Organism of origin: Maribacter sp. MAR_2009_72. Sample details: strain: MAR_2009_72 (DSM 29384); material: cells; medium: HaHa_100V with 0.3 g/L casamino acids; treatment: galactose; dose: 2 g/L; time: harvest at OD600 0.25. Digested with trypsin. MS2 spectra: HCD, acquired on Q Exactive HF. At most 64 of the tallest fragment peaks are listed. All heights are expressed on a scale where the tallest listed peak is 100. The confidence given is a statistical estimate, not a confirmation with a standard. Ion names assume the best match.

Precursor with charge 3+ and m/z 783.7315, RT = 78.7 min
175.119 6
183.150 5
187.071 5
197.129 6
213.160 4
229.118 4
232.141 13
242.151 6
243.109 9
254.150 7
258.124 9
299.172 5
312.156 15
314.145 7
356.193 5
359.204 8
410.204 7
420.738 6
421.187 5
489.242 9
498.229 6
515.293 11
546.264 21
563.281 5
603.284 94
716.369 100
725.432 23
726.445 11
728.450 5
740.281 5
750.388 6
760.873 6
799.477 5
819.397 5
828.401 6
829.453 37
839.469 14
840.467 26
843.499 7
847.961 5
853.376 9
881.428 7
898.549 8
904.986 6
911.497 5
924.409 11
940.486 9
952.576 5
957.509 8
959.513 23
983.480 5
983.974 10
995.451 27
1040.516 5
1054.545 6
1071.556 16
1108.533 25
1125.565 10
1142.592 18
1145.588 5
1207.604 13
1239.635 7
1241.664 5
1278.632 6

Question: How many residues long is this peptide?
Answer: 23 residues.

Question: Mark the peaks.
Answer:
y1	175.119
int(EG)	187.071
int(LV)	213.160
y2	232.141
int(QI)	242.151
int(NQ)	243.109
int(ANQ)	314.145
int(NQI)	356.193
y5	489.242
b9 2+	498.229
y6	546.264
y12-NH3 2+	563.281
y7	603.284
y8	716.369
b14 2+	760.873
y9	829.453
b7	853.376
b8	924.409
y10-NH3	940.486
y10	957.509
b9	995.451
y11	1071.556
b10	1108.533
y12-NH3	1125.565
y12	1142.592
b11	1207.604
y13	1241.664
b12	1278.632

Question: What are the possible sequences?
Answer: MKDSDYLAALVANQILGGGAEGR (very strong)

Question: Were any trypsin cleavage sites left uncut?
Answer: 1 found, after K2.

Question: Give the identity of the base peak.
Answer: The peak at m/z 716.369 is the ion y8, which here means the last 8 residues (LGGGAEGR), charge 1+.

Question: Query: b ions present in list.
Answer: b7, b8, b9, b10, b11, b12 and b14.

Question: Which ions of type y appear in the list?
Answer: y1, y2, y5, y6, y7, y8, y9, y10, y11, y12 and y13.